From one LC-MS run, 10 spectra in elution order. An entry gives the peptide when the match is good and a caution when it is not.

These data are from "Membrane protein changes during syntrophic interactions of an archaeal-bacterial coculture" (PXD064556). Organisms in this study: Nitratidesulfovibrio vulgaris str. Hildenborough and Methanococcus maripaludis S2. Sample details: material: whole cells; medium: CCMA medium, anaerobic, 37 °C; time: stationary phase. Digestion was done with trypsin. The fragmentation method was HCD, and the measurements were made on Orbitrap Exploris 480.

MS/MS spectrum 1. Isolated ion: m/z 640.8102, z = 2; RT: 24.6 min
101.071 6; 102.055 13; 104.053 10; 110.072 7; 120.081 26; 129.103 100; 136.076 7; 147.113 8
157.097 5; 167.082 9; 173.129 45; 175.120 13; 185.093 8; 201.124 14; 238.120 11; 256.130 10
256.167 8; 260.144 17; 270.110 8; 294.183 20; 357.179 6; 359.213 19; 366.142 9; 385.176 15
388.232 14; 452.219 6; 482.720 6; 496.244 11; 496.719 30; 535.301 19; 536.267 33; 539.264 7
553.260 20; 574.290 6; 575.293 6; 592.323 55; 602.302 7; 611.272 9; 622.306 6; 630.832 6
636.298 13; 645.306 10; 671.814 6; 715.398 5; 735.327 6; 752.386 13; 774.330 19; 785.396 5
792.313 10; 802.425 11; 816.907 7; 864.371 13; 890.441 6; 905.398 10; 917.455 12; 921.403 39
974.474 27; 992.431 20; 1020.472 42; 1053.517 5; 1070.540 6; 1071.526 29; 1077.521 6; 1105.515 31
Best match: MKVFYDSDFK with an M+1 precursor
Probability correct: 99%
Lower-ranked matches: none
Modified residues: none
Calculated mass: 1278.5955 Da
Organism: Methanococcus maripaludis
Stretches of unproven order: M1-K2, S7-D8
Fragment assignments: {"129.103": "y1-H2O", "1020.472": "y8", "921.403": "y7", "120.081": "F immonium", "294.183": "y2", "359.213": "b3", "774.330": "y6", "260.144": "b2", "496.244": "y4", "104.053": "M immonium", "611.272": "y5", "147.113": "y1", "136.076": "Y immonium"}

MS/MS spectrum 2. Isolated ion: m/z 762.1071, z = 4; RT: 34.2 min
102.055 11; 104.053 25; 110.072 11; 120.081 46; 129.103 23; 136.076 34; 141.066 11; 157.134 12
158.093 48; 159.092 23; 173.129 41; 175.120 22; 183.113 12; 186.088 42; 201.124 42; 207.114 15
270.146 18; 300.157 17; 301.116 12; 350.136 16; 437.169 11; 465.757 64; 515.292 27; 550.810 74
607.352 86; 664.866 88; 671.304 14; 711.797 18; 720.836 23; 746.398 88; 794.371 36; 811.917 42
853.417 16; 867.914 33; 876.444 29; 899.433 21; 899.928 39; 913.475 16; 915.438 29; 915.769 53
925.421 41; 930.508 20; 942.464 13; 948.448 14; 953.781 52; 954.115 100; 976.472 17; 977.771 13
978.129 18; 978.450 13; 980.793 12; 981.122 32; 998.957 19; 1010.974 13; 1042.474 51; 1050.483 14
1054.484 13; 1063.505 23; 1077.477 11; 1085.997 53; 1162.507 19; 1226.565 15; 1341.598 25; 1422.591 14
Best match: NADWNEREFMEMYDIAVPGHPNPRR with an M+1 precursor
Probability correct: 98%
Lower-ranked matches: none
Modified residues: none
Calculated mass: 3043.3817 Da
Organism: Nitratidesulfovibrio vulgaris
Stretches of unproven order: N1-A2, N5-F9, P18-R24
Fragment assignments: {"954.115": "y23+++ M+1", "746.398": "y13++", "664.866": "y12++", "607.352": "y11++", "550.810": "y10++", "465.757": "y8++", "915.769": "y22+++ M+1", "953.781": "y23+++", "158.093": "a2", "120.081": "F immonium", "811.917": "y14++", "186.088": "b2", "136.076": "Y immonium", "876.444": "y15++", "915.438": "y22+++", "515.292": "y9++", "104.053": "M immonium", "159.092": "W immonium", "175.120": "y1", "930.508": "y8", "1162.507": "b9", "711.797": "b11++", "300.157": "internal DIA", "853.417": "y21+++", "913.475": "y8-NH3", "1422.591": "b11", "301.116": "b3", "102.055": "E immonium", "110.072": "H immonium"}

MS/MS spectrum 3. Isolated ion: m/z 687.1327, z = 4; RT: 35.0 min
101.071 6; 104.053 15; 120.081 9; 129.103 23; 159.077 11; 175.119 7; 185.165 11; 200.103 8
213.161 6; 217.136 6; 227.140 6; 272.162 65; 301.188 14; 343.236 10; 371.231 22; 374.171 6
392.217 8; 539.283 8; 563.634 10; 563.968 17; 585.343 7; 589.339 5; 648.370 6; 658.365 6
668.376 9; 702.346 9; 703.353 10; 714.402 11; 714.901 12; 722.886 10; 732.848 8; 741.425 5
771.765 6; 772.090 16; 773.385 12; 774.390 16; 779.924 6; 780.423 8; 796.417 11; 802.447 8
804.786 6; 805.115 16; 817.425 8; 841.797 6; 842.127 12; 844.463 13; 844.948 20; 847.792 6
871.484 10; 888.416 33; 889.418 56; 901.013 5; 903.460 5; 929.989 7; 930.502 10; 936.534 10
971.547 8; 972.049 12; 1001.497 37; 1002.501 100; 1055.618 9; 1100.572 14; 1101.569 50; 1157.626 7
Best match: KGLKIELDGTPFEIVDFQHFKPGK with an M+2 precursor
Probability correct: 60%
Lower-ranked matches: none
Fragment assignments: {"129.103": "y1-H2O", "844.948": "y14++", "563.968": "y14+++ M+1", "301.188": "y3", "796.417": "y13++", "563.634": "y14+++", "722.886": "y12++", "120.081": "F immonium", "1055.618": "b10", "101.071": "Q immonium", "658.365": "y11++"}

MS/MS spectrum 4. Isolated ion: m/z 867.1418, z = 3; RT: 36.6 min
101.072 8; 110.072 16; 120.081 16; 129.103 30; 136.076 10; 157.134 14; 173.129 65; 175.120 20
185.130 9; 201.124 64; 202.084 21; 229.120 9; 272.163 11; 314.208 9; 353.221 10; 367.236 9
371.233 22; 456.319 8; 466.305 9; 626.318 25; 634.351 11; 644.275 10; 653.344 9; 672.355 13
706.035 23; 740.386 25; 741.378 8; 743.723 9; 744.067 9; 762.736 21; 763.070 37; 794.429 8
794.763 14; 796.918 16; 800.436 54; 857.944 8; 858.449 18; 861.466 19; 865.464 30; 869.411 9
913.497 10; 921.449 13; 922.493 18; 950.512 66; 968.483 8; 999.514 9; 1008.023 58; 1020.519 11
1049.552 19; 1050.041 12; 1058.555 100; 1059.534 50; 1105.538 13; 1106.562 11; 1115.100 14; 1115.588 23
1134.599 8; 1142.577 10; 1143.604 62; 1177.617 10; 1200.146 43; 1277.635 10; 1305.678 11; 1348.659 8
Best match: TVLGLTN[Deamidated]GLHLGNLNALRDWGHAR
Probability correct: 98%
Lower-ranked matches: none
Modified residues: deamidation on N7
Calculated mass: 2598.3779 Da
Organism: Nitratidesulfovibrio vulgaris
Stretches of unproven order: T1-V2, G8-L9, G12-D19, W20-H22
Fragment assignments: {"1058.555": "y19++", "950.512": "y17++", "173.129": "a2", "201.124": "b2", "1143.604": "y21++", "1008.023": "y18++", "800.436": "y22+++", "1200.146": "y22++", "763.070": "y21+++ M+1", "865.464": "y15++", "740.386": "y13++", "626.318": "y5", "371.233": "b4", "762.736": "y21+++", "175.120": "y1", "1049.552": "y19-H2O++", "861.466": "parent-NH3+++", "110.072": "H immonium", "796.918": "y14++", "1115.100": "y20++", "157.134": "internal AL-CO", "1050.041": "y19-NH3++", "1106.562": "y20-NH3++", "272.163": "internal GLT", "913.497": "y16-NH3++", "353.221": "b4-H2O", "1177.617": "b22++", "185.130": "internal AL", "999.514": "y18-NH3++", "314.208": "b3", "466.305": "b5-H2O", "1134.599": "y21-H2O++"}

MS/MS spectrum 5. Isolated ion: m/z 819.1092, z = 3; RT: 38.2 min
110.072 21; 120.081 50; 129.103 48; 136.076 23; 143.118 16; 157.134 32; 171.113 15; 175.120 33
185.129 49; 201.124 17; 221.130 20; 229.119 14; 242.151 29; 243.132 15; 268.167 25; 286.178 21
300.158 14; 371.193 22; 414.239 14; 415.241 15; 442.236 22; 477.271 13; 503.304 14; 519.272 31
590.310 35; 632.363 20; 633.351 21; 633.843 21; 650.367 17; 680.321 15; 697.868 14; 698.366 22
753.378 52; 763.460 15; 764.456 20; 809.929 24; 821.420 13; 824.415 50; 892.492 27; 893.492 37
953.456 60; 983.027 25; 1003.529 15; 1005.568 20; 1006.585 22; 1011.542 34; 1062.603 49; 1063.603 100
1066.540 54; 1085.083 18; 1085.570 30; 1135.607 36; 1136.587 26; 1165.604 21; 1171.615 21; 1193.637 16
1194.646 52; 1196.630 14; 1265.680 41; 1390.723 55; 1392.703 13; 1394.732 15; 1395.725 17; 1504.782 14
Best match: IATFGPIIHNPQVLEAYAGMGVR with an M+1 precursor
Probability correct: 99%
Lower-ranked matches: none
Modified residues: none
Calculated mass: 2453.2889 Da
Organism: Nitratidesulfovibrio vulgaris
Stretches of unproven order: I1-A2, P6-I8, P11-Q12, G19-V22
Fragment assignments: {"953.456": "y9", "1390.723": "y13", "1066.540": "y10", "753.378": "y7", "120.081": "F immonium", "824.415": "y8", "185.129": "b2", "1135.607": "y21++", "590.310": "y6", "1011.542": "y19++", "175.120": "y1", "157.134": "a2", "519.272": "y5", "268.167": "b3-H2O", "983.027": "y18++", "136.076": "Y immonium", "286.178": "b3", "110.072": "H immonium", "1165.604": "y11", "1085.083": "y20++", "415.241": "b4-H2O", "1504.782": "y14", "821.420": "y15++"}

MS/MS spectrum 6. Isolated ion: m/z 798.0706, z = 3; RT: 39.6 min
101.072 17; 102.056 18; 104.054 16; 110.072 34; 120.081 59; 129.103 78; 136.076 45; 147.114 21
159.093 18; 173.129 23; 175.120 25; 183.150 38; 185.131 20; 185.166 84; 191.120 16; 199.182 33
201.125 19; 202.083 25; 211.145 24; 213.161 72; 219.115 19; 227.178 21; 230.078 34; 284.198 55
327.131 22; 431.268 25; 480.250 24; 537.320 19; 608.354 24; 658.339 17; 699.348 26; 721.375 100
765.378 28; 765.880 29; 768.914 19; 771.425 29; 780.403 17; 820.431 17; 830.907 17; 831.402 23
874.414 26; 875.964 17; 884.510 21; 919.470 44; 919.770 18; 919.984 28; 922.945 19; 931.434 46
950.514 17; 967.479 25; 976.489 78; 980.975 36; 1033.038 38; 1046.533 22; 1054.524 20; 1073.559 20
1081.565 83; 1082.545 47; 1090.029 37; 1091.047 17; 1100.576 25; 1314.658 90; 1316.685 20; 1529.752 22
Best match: NDPLNSDVSEIENKLKDMTTK with an M+1 precursor
Probability correct: 90%
Lower-ranked matches: none
Modified residues: none
Calculated mass: 2390.1635 Da
Organism: Methanococcus maripaludis
Stretches of unproven order: N1-D2, D7-V8, S9-D17, M18-T20
Fragment assignments: {"721.375": "y19+++", "1081.565": "y19++", "129.103": "y1-H2O", "976.489": "y17++", "919.470": "y16++", "1033.038": "y18++", "230.078": "b2", "967.479": "y17-H2O++", "202.083": "a2", "480.250": "y4", "327.131": "b3", "147.114": "y1", "768.914": "y13++", "102.056": "E immonium", "875.964": "y15++", "104.054": "M immonium"}

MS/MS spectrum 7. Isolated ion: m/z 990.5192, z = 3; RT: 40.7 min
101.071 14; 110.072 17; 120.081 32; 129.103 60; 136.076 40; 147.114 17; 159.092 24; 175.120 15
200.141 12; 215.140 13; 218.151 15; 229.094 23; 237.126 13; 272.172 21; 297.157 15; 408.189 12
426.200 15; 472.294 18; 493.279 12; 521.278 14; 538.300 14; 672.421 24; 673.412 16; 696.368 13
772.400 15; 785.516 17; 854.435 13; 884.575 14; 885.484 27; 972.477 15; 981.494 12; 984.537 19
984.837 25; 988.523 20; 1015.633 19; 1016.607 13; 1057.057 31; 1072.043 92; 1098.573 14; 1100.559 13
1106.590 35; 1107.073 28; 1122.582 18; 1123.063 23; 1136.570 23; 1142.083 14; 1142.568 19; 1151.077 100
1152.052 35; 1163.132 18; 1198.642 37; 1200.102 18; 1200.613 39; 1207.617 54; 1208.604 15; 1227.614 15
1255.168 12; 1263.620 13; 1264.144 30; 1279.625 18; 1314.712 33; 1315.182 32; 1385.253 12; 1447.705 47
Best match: SNDGSLAIVHN[Deamidated]GIIENYQELKNDLLAK
Probability correct: 80%
Lower-ranked matches: none
Fragment assignments: {"129.103": "y1-H2O", "136.076": "Y immonium", "1198.642": "y21++", "1106.590": "y19++", "1057.057": "y18++", "984.837": "parent-NH3+++", "988.523": "y17++", "1279.625": "b13", "1163.132": "y20++", "147.114": "y1", "110.072": "H immonium", "218.151": "y2", "101.071": "Q immonium", "1263.620": "b23++", "200.141": "y2-H2O"}

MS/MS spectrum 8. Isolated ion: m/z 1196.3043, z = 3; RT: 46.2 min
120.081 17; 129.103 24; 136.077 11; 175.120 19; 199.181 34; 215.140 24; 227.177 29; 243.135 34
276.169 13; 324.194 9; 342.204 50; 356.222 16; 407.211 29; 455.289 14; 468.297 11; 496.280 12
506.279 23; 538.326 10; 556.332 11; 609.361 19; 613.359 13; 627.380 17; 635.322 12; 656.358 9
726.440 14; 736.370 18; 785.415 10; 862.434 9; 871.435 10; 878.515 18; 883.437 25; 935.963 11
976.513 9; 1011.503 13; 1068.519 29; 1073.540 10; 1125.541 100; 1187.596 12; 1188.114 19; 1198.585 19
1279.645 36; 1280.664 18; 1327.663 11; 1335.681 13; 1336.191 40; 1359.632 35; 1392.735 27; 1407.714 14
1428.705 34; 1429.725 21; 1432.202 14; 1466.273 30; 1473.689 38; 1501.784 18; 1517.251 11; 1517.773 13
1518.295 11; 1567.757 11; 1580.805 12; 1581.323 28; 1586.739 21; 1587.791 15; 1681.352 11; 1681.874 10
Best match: LLEAGTAFIIYTDIDRDGMQTGVN[Deamidated]LPALEHLAK
Probability correct: 40%
Lower-ranked matches: LLEAGTAFIIYTDIDRDGMQ[Deamidated]TGVNLPALEHLAK, probability 35%
These differ only in where the modification sits.
Fragment assignments (first sequence): {"1336.191": "y24++", "1279.645": "y23++", "199.181": "a2", "1466.273": "y26++", "227.177": "b2", "1392.735": "y25++", "129.103": "y1-H2O", "1501.784": "y27++", "878.515": "y8", "120.081": "F immonium", "356.222": "b3", "1580.805": "y29++", "1327.663": "y24-NH3++", "136.077": "Y immonium", "468.297": "y4", "785.415": "b8-H2O", "656.358": "b7"}

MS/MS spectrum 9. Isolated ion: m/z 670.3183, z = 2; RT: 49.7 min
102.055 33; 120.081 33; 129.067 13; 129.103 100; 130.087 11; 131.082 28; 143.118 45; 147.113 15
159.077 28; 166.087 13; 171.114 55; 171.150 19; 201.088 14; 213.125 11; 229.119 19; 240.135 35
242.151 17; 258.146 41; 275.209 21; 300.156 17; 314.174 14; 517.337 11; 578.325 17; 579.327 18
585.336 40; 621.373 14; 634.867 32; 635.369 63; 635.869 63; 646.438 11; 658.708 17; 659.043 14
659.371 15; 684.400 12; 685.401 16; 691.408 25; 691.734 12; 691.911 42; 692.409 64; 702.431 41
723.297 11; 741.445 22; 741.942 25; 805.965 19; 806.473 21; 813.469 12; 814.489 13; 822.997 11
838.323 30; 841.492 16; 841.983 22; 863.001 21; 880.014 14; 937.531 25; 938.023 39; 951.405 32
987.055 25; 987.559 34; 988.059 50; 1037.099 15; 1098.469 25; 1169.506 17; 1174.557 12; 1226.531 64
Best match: IGAFIDSYGLDF, carrying a sodium ion in place of a proton (+21.982 Da) at an undetermined site
Probability correct: 90%
Lower-ranked matches: none
Organism: Nitratidesulfovibrio vulgaris
Fragment assignments: {"1226.531": "y11", "171.114": "b2", "143.118": "a2", "120.081": "F immonium", "951.405": "y8", "838.323": "y7", "1098.469": "y9", "242.151": "b3", "1169.506": "y10", "166.087": "y1", "1174.557": "b11"}

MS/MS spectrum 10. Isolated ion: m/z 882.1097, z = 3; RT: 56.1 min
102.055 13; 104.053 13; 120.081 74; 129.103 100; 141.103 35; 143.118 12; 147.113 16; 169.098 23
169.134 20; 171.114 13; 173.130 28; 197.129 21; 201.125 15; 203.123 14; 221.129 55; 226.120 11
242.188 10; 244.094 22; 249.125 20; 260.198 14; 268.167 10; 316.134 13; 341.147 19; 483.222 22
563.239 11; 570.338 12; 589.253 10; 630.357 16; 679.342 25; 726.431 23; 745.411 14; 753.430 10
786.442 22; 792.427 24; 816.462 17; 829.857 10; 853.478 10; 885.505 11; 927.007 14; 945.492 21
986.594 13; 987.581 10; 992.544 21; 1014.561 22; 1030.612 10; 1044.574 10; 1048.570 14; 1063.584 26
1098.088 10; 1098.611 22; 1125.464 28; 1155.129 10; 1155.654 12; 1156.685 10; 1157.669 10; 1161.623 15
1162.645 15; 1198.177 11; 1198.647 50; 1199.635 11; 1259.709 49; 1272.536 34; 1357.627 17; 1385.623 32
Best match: MVGFNPDNIDFIPVASLLGDNVFK plus a sodium ion in place of a proton (+21.982 Da), site not determined
Probability correct: 40%
Lower-ranked matches: none
Fragment assignments: {"129.103": "y1-H2O", "120.081": "F immonium", "1259.709": "y12", "1272.536": "b11", "1385.623": "b12", "1125.464": "b10", "1063.584": "y10", "679.342": "y6", "792.427": "y7", "197.129": "y3++", "992.544": "y9", "1357.627": "a12", "630.357": "y12++", "147.113": "y1", "1162.645": "y11", "203.123": "a2", "104.053": "M immonium", "268.167": "internal PVA"}